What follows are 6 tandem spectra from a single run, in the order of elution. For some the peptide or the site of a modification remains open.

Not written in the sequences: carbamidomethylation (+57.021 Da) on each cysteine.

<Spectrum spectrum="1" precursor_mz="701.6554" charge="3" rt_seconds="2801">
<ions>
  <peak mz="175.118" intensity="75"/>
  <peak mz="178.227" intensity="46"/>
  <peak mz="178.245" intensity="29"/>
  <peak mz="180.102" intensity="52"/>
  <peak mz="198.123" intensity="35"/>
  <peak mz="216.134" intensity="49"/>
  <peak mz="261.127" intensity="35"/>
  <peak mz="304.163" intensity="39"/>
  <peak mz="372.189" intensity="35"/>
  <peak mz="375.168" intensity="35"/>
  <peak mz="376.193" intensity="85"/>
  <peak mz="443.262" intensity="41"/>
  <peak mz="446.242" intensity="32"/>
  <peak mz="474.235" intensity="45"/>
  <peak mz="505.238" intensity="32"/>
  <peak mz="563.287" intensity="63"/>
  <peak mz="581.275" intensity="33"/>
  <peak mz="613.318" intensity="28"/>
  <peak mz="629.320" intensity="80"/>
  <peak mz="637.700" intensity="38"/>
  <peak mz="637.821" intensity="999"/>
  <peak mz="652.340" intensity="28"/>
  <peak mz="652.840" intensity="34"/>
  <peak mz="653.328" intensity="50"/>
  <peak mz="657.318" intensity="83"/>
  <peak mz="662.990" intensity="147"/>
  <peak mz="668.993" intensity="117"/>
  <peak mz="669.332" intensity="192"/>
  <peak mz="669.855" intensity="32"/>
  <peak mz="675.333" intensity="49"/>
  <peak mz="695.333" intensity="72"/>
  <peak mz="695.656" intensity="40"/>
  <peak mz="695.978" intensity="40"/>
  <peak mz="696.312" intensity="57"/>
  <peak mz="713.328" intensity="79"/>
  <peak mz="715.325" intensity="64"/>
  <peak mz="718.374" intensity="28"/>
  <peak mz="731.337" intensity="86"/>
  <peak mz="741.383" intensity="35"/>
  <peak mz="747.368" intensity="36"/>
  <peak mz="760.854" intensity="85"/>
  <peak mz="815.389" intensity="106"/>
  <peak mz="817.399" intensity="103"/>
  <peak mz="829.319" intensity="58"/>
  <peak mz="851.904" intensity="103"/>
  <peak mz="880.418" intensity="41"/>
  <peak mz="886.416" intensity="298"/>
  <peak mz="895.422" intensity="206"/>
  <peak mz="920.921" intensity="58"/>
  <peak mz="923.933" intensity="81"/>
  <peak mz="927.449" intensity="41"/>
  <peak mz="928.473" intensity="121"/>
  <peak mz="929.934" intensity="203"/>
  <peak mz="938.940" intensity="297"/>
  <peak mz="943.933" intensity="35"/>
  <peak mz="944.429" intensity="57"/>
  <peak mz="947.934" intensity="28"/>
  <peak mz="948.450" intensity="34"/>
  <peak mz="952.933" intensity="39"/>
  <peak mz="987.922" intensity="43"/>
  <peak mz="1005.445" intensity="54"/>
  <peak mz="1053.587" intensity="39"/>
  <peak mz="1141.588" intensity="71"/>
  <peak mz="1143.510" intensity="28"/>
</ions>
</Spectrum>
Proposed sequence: KSSS[+79.9663]LMDIREEELEGGSR
Est. probability: 0.95
Alternatives: -
Formula: C81H140N25O36PS
Precursor error: +4.4 ppm
Intensity explained: 57%
Protein: Alsin (Als2, Q920R0)
Fragment ions:
  175.118 y1
  376.193 y4
  505.238 y5
  747.368 y7
  1005.445 y9
  581.275 y10++
  637.821 y11++
  695.333 y12++
  760.854 y13++
  817.399 y14++
  944.429 y16++
  987.922 y17++
  216.134 b2
  829.319 b7
  851.904 y15-H3PO4++
  895.422 y16-H3PO4++
  938.940 y17-H3PO4++
  198.123 b2-H2O
  372.189 b4-H3PO4
  731.337 b7-H3PO4
  815.389 b14-H3PO4++
  668.993 parent-H3PO4+++
  695.656 parent-H2O+++
  695.978 parent-NH3+++
  669.332 parent-H3PO4+++ M+1
  696.312 parent-NH3+++ M+1

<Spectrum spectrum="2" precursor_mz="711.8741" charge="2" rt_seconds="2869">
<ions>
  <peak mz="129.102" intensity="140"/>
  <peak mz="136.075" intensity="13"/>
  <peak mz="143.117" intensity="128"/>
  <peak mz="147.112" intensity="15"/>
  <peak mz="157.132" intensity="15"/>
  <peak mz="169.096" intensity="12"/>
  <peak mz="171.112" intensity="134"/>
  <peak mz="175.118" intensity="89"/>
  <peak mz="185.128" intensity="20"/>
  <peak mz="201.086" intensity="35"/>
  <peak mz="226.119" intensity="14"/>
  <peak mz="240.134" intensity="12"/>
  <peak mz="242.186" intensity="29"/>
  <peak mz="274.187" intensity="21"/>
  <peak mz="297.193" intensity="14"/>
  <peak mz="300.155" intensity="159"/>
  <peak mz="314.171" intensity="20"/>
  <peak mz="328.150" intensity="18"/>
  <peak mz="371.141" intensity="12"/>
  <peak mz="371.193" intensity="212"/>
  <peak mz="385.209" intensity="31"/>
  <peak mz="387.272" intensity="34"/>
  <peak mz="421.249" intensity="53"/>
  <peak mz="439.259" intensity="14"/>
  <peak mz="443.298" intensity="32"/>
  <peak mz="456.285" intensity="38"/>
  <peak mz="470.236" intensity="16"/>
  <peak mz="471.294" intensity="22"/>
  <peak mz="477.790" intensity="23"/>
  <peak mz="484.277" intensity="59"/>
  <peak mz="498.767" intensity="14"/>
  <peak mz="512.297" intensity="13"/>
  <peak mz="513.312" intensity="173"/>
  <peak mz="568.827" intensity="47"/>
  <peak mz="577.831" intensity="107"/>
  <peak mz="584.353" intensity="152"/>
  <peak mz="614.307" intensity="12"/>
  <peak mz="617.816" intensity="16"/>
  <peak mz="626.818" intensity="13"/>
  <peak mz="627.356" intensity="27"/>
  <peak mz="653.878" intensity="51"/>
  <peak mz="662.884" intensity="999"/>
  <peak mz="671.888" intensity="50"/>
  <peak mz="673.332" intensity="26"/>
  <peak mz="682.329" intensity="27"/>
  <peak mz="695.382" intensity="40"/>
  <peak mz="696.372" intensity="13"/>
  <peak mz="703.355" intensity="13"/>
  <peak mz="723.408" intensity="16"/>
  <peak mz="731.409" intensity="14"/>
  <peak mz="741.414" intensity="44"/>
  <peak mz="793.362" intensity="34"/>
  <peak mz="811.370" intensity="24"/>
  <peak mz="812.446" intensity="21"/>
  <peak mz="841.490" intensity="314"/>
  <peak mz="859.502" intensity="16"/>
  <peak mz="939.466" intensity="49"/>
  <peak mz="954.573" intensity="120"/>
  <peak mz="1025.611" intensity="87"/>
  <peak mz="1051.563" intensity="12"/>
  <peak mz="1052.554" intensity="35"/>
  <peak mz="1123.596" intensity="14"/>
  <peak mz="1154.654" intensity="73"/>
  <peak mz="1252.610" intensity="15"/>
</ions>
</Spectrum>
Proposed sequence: AVEALKEAGS[+79.9663]IVR
Est. probability: 0.99
Alternatives: -
Formula: C58H104N17O22P
Precursor error: +4.0 ppm
Intensity explained: 82%
Fragment ions:
  175.118 y1
  274.187 y2
  387.272 y3
  682.329 y6
  811.370 y7
  939.466 y8
  470.236 y8++
  1052.554 y9
  1123.596 y10
  626.818 y11++
  171.112 b2
  300.155 b3
  371.193 b4
  484.277 b5
  741.414 b7
  812.446 b8
  513.312 y5-H3PO4
  584.353 y6-H3PO4
  793.362 y7-H2O
  841.490 y8-H3PO4
  421.249 y8-H3PO4++
  954.573 y9-H3PO4
  477.790 y9-H3PO4++
  1025.611 y10-H3PO4
  1154.654 y11-H3PO4
  577.831 y11-H3PO4++
  617.816 y11-H2O++
  723.408 b7-H2O
  143.117 a2
  662.884 parent-H3PO4++
  703.355 parent-NH3++
  157.132 int AL-CO
  185.128 int AL
  201.086 int EA
  242.186 int LK
  314.171 int EAL

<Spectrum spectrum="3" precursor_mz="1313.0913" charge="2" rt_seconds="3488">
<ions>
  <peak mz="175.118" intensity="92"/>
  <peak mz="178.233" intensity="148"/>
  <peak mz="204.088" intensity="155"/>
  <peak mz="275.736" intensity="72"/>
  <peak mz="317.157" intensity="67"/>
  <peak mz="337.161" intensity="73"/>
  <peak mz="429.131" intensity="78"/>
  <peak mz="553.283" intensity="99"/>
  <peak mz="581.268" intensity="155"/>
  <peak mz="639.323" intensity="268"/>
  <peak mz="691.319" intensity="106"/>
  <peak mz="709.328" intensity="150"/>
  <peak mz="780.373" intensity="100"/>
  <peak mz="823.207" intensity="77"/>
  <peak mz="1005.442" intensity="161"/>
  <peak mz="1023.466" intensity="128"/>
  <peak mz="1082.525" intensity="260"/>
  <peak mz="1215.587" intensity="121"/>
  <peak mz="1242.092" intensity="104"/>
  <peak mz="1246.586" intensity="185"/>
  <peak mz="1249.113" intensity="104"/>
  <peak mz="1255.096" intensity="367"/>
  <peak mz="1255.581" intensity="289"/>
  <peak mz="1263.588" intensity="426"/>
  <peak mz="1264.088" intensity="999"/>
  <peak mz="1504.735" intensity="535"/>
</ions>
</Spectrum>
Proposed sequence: ETAAAHQASSS[+79.9663]PPIDAATAEPYGFR
Est. probability: 0.60
Alternatives: ETAAAHQAS[+79.9663]SSPPIDAATAEPYGFR, 0.20; ETAAAHQASS[+79.9663]SPPIDAATAEPYGFR, 0.10
Protein: Microtubule-associated protein 1B (Map1b, P14873)
Fragment ions (best match):
  175.118 y1
  639.323 y5
  1082.525 y10
  1504.735 y14
  581.268 b6
  709.328 b7
  691.319 b7-H2O
  1264.088 parent-H3PO4++
  337.161 int AHQ

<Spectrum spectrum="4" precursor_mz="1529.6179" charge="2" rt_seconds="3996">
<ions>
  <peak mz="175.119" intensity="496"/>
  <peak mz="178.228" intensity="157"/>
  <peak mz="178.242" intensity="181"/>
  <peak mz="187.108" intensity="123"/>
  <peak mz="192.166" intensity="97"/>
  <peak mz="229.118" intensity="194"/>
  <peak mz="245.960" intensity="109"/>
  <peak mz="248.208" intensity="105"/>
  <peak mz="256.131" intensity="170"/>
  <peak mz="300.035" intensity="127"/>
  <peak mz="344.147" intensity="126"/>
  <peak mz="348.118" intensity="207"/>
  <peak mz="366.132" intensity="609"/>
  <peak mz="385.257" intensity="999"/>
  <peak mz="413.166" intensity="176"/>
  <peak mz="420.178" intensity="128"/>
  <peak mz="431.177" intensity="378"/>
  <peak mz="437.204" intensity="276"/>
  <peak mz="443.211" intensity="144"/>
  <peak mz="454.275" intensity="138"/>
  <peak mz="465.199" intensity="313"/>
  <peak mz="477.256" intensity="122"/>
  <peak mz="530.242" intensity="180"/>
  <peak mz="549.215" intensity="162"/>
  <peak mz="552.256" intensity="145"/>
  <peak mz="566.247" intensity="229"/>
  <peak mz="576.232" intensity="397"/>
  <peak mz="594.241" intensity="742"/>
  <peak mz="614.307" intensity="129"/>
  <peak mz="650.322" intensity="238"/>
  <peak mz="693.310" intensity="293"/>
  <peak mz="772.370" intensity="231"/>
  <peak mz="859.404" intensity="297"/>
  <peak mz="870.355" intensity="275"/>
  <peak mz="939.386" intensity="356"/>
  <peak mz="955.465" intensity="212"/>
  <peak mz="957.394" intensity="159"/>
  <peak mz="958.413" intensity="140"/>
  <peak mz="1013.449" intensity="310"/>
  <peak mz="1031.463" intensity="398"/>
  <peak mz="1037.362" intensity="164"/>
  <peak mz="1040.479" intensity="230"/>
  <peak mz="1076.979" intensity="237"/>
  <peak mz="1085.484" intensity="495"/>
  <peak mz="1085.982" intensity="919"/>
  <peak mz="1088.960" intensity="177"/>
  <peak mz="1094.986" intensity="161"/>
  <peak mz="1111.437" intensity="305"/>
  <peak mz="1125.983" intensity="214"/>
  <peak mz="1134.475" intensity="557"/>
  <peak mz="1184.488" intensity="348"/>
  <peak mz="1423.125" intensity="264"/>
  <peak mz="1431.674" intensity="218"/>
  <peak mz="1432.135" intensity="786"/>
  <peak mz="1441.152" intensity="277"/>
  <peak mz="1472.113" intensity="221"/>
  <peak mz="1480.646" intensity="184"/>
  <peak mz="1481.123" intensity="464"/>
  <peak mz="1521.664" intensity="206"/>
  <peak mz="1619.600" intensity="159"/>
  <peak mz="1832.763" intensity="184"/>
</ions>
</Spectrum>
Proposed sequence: YSDVEVPASVTGHS[+79.9663]FASDGDSGTCS[+79.9663]PLR
Est. probability: 0.60
Alternatives: YSDVEVPASVTGHSFAS[+79.9663]DGDSGTCS[+79.9663]PLR, 0.15; YSDVEVPAS[+79.9663]VTGHSFASDGDSGTCS[+79.9663]PLR, 0.05
Fragment ions (best match):
  175.119 y1
  385.257 y3
  552.256 y4
  870.355 y7
  957.394 y8
  366.132 b3
  465.199 b4
  594.241 b5
  693.310 b6
  454.275 y4-H3PO4
  614.307 y5-H3PO4
  859.404 y8-H3PO4
  1031.463 y10-H3PO4
  1134.475 y22-H3PO4++
  348.118 b3-H2O
  576.232 b5-H2O
  437.204 a4
  566.247 a5
  187.108 int SV
  229.118 int VE
  256.131 int PAS
  344.147 int DVE
  431.177 int SDVE
  443.211 int DVEV

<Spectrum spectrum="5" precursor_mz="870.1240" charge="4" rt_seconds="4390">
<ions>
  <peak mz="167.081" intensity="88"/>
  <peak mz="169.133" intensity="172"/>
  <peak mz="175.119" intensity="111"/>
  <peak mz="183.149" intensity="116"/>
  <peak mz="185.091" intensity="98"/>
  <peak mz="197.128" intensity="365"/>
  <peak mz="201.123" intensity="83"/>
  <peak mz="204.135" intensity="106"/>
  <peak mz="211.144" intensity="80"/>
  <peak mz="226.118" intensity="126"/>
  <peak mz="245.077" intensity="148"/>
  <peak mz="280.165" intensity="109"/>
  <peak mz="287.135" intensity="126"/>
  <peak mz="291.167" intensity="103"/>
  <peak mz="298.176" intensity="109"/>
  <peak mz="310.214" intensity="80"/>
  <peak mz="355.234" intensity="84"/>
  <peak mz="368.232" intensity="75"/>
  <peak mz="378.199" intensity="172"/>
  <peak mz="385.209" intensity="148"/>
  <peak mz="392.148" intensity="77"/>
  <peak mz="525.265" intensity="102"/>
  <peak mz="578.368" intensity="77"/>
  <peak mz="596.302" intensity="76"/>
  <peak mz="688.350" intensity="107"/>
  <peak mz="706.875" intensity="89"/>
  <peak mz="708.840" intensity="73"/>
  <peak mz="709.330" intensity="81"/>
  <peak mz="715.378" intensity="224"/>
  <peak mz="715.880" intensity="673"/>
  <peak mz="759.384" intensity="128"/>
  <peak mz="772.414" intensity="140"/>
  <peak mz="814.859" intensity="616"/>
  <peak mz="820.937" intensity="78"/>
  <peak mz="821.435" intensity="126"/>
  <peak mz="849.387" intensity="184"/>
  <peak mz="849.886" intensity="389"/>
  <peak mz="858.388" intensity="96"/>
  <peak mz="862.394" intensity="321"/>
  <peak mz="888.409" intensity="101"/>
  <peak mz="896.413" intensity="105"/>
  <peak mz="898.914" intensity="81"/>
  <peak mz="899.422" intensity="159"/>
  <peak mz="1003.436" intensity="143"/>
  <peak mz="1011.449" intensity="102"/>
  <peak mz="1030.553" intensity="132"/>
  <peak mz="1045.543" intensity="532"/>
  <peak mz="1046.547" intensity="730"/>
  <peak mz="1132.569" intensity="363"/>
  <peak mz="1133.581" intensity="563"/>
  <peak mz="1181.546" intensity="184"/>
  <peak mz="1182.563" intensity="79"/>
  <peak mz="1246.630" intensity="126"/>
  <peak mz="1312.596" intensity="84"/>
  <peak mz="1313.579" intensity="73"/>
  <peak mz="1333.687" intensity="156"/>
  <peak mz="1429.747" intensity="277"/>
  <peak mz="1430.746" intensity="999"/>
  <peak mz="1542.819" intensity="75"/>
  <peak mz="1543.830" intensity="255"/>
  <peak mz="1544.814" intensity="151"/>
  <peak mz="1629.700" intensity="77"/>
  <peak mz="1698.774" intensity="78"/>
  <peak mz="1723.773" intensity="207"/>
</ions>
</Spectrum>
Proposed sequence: VKAS[+79.9663]PITNDGEDEFVPS[+79.9663]DGLDKDEYAFSSGK
Est. probability: 0.80
Alternatives: VKAS[+79.9663]PIT[+79.9663]NDGEDEFVPSDGLDKDEYAFSSGK, 0.10
Protein: DNA topoisomerase 2-beta (Top2b, Q64511)
Fragment ions (best match):
  204.135 y2
  291.167 y3
  378.199 y4
  525.265 y5
  596.302 y6
  888.409 y8
  1003.436 y9
  708.840 y13++
  849.387 y16-H3PO4++
  898.914 y17-H3PO4++
  211.144 b2-NH3
  368.232 b4-H3PO4
  578.368 b6-H3PO4
  759.384 b7-H2O
  899.422 y17-H3PO4++ M+1

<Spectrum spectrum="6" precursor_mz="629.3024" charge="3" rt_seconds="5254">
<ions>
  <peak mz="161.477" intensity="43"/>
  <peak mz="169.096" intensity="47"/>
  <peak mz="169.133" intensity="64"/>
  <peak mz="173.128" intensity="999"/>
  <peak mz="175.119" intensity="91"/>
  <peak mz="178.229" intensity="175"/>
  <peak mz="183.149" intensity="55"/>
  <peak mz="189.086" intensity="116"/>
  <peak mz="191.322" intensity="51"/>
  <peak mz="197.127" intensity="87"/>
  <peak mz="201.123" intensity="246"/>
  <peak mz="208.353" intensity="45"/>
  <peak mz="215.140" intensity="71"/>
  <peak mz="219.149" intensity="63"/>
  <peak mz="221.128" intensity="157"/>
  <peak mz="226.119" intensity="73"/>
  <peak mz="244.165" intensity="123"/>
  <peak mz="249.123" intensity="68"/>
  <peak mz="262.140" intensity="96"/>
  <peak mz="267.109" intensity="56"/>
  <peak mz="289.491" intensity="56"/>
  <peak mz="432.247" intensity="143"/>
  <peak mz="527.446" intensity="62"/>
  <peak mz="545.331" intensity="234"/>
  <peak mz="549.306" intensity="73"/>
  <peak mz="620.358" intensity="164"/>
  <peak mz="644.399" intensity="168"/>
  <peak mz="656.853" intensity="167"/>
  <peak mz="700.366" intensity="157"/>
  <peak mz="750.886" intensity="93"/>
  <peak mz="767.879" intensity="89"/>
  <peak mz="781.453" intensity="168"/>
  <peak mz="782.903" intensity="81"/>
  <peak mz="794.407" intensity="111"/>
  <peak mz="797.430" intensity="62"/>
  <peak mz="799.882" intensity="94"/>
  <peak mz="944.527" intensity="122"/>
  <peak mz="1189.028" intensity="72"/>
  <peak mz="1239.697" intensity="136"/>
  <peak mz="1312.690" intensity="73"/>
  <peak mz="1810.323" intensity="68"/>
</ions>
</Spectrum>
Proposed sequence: SLSTSGES[+79.9663]LYHVLGLDK
Est. probability: 0.90
Alternatives: SLSTS[+79.9663]GESLYHVLGLDK, 0.05
Formula: C79H129N20O31P
Precursor error: -0.9 ppm
Intensity explained: 58%
Protein: DnaJ homolog subfamily C member 5 (Dnajc5, P60904)
Fragment ions (best match):
  262.140 y2
  432.247 y4
  545.331 y5
  644.399 y6
  781.453 y7
  944.527 y8
  799.882 y14++
  201.123 b2
  1312.690 y12-H3PO4
  656.853 y12-H3PO4++
  700.366 y13-H3PO4++
  750.886 y14-H3PO4++
  794.407 y15-H3PO4++
  173.128 a2
  189.086 int ST

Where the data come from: The sample was sourced from Mus musculus. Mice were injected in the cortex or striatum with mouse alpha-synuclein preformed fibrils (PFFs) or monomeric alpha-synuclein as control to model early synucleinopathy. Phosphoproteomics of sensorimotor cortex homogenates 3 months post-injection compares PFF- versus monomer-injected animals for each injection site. Recorded for this sample: strain: C57; material: sensorimotor cortex homogenate; treatment: monomeric alpha-synuclein (control); time: 3 months post-injection; extract: phosphopeptide enrichment (PolyMAC). Protease: trypsin. Recorded with HCD fragmentation (instrument: Orbitrap Fusion Lumos).